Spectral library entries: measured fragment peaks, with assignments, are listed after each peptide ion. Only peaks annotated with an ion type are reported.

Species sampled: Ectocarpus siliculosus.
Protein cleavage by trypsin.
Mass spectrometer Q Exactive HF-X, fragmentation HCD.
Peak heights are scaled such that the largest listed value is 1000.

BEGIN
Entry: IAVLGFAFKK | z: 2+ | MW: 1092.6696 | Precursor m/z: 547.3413
Mass       Intensity  Annotation
84.081     333        imm. K-NH3
86.097     1000       imm. L/I
120.081    213        imm. F
129.102    388        y1-H2O
130.087    120        y1-NH3
147.113    186        y1
157.134    211        a2
185.129    385        b2
490.795    100        y9++
697.407    201        y6
810.489    151        y7
END
P(correct): 99%

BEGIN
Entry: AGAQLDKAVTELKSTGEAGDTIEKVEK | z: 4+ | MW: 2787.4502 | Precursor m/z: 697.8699
Mass       Intensity  Annotation
200.103    363        b3
258.144    271        y2-H2O
276.155    255        y2
328.161    294        b4
375.222    247        y3
423.749    526        y7++
503.321    315        y4
545.292    297        y10++
632.360    1000       y5
684.359    290        b7
688.852    246        y13++
693.370    287        p-H2O++++
693.614    471        p-NH3++++
693.865    405        p-NH3++++ isotope
732.365    658        y14++
745.443    589        y6
755.402    463        b8
783.412    230        y22+++
796.408    478        y15++
846.499    441        y7
850.445    321        b17++
854.471    543        b9
961.522    252        y8
968.007    242        y18++
971.989    518        b20++
1018.538   525        y9
1022.513   231        b21++
1084.563   444        b11
1197.645   433        b12
END
P(correct): 99%